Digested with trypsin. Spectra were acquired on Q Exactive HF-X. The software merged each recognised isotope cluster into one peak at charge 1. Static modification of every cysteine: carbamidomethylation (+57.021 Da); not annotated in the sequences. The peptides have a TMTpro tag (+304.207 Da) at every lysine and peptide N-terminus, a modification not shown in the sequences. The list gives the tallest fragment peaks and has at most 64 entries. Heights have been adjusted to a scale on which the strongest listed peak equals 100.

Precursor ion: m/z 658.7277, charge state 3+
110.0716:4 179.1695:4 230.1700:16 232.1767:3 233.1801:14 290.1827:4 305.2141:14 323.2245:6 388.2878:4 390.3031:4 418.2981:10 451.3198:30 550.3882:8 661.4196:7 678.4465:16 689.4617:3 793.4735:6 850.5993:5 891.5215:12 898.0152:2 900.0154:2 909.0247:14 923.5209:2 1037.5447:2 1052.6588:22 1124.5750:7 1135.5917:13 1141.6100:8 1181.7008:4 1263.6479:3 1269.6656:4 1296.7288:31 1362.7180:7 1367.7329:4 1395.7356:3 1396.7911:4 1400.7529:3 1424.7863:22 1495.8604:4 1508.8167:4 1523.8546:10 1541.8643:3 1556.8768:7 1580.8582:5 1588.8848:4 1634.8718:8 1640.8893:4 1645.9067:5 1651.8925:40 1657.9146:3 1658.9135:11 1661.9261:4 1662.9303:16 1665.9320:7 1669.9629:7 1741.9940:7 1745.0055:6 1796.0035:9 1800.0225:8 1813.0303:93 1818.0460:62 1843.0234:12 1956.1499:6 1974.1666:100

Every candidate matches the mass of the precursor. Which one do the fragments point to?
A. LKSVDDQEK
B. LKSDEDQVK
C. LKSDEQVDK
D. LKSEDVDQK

LKSDEDQVK, option B. b and y ions that find a matching peak: 7 for A, 14 for B, 10 for C and 9 for D.

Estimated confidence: 99%
Ions assigned:
451.3198  y1 +K
550.3882  y2 +V
678.4465  y3 +Q
793.4735  y4 +D
1037.5447  y6 +DE
1124.5750  y7 +S
1556.8768  y8 +K
418.2981  b1 +L
850.5993  b2 +K
1052.6588  b4 +SD
1181.7008  b5 +E
1296.7288  b6 +D
1424.7863  b7 +Q
1523.8546  b8 +V
661.4196  y3-NH3
390.3031  a1
1396.7911  a7
1495.8604  a8
1974.1666  p
305.2141  tag ion